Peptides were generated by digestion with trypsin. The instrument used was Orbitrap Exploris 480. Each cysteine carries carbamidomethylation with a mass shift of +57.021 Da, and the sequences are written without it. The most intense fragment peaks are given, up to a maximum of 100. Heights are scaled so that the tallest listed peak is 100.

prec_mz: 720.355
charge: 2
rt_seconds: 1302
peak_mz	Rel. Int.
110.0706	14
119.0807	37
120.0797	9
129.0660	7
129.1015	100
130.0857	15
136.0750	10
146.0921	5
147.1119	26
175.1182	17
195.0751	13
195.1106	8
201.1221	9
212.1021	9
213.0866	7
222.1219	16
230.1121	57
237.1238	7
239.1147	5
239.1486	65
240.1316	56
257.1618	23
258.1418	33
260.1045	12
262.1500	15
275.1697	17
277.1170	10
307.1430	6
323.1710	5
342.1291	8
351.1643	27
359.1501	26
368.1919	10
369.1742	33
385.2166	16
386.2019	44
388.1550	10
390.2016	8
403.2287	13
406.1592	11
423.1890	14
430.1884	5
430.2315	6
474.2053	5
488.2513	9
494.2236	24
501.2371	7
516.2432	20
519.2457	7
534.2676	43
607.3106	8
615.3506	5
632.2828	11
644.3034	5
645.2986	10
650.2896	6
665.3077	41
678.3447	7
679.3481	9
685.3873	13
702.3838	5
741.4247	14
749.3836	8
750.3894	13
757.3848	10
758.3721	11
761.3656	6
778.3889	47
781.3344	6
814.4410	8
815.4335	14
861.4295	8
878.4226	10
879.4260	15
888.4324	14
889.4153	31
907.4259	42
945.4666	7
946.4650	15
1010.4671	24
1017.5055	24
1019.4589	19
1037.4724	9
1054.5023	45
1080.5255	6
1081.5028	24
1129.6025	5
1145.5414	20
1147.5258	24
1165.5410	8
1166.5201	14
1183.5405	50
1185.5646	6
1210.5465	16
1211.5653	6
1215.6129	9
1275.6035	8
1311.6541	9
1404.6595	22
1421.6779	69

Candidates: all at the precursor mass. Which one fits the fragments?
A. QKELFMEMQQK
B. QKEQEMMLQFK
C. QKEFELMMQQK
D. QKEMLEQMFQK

C
The b and y ion matches total 12 for A, 6 for B, 15 for C and 8 for D.

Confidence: 0.99
Ion assignments:
129.1015 y1-H2O
239.1486 b2-H2O
240.1316 b2-NH3
1183.5405 y9
778.3889 y6
1054.5023 y8
386.2019 b3
534.2676 y4
907.4259 y7
665.3077 y5
258.1418 y2-NH3
369.1742 b3-NH3
889.4153 b7-NH3
147.1119 y1
1147.5258 b9-H2O
257.1618 b2
516.2432 b4-NH3
1019.4589 b8-H2O
275.1697 y2
385.2166 y3-H2O
130.0857 y1-NH3
888.4324 b7-H2O
1166.5201 y9-NH3
403.2287 y3
260.1045 MQ internal
758.3721 b6-NH3
406.1592 EFE internal
757.3848 b6-H2O
277.1170 EF internal
368.1919 b3-H2O
120.0797 imm(F)
1311.6541 y10
1037.4724 b8
390.2016 FEL internal
1165.5410 b9
519.2457 b8^2+
761.3656 y6-NH3
644.3034 b5-H2O
Another precursor seems to contribute: TQEAMEAALAM[+15.9949]EK, 2+, precursor 719.83. Ions: b2 230.1121, y3 423.1890, b4 430.1884, y4 494.2236, y5 607.3106, y6 678.3447, y7 749.3836, y8 878.4226